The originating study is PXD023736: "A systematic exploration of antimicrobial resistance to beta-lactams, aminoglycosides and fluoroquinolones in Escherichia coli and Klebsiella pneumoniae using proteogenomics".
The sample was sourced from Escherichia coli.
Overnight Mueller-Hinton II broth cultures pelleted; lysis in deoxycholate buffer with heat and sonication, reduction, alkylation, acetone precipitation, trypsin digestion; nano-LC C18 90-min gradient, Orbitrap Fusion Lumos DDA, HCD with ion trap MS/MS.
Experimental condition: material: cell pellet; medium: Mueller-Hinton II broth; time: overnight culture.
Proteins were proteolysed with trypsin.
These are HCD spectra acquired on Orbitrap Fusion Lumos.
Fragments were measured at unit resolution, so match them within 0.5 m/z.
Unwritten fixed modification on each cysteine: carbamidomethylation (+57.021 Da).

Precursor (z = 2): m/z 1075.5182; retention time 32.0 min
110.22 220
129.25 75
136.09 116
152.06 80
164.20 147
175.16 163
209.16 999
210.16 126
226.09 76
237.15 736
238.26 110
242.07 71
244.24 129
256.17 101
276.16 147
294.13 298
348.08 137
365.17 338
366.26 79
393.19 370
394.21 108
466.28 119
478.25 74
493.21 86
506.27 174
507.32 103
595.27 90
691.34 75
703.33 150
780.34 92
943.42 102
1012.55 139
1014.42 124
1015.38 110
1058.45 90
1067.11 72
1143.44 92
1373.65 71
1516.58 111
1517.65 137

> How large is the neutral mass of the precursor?
In daltons, 2149.022, from (m/z − 1.00728) × 2.

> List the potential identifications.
{"HVGVLQGSTQEAYANETW[Trp->Kynurenin]R": "90%"}

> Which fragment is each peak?
209.16	a2
237.15	b2
393.19	b4
365.17	y2
294.13	b3
506.27	b5
175.16	y1
276.16	b3-H2O
348.08	y2-NH3
1014.42	y8
466.28	y3
136.09	Imm-Y
1516.58	y13
394.21	b4 isotope
943.42	y7
1143.44	y9
780.34	y6
595.27	y4
366.26	y2 isotope
691.34	b7
478.25	a5

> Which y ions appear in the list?
y1, y2, y3, y4, y6, y7, y8, y9 and y13.